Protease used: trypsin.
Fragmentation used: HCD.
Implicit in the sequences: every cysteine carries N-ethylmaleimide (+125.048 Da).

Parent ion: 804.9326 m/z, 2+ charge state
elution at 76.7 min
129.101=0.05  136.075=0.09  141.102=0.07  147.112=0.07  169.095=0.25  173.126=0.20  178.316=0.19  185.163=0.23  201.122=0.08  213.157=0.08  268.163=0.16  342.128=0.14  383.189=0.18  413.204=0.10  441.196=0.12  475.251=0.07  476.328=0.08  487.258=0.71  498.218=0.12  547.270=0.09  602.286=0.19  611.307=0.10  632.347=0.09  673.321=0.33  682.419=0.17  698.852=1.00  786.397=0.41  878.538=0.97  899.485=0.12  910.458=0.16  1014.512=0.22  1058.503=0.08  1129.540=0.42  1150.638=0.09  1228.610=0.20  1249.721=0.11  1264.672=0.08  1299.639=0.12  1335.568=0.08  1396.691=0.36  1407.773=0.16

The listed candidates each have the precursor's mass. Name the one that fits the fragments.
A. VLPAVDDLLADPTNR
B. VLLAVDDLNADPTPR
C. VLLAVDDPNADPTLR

Choice A, VLPAVDDLLADPTNR.

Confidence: 99%
Identified fragments: 487.258 y4, 602.286 y5, 673.321 y6, 786.397 y7, 899.485 y8, 1014.512 y9, 1129.540 y10, 1228.610 y11, 1299.639 y12, 1396.691 y13, 698.852 y13++, 213.157 b2, 185.163 a2, 141.102 int PA-CO, 169.095 int PA, 268.163 int PAV, 383.189 int PAVD, 498.218 int PAVDD